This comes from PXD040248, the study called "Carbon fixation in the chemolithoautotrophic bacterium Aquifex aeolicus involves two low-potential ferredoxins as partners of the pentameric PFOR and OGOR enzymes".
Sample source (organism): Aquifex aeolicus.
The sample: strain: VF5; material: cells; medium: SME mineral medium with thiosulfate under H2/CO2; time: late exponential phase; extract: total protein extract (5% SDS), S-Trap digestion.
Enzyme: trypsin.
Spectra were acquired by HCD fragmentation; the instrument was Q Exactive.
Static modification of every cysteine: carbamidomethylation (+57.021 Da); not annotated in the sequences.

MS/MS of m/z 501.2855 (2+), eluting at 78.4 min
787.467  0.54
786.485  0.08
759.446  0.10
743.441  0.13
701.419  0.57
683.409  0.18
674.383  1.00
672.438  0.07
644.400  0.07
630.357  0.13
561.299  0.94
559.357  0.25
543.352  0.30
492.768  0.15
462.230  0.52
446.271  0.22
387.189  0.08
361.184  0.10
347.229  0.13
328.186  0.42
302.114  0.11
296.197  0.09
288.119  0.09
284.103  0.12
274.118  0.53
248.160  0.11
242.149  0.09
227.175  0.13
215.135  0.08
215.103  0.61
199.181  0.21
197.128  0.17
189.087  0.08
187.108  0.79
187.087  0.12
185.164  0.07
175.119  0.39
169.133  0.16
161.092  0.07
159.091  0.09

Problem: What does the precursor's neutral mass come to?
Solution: 1000.556 Da, i.e. (m/z − 1.00728) × 2.

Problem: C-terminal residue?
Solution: Arginine, i.e. R.

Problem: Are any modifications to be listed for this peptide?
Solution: Negative.

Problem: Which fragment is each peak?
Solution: 674.383: y6 | 561.299: y5 | 187.108: a2 | 215.103: b2 | 787.467: y7 | 462.230: y4 | 328.186: b3 | 175.119: y1 | 199.181: int IL-CO | 492.768: precursor-NH3^2 | 227.175: int IL | 361.184: y3 | 288.119: int TAD | 387.189: int VTAD

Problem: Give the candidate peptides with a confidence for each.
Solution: DVILVTADR - 99%

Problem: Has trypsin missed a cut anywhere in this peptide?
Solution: No.

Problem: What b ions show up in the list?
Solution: b2 and b3.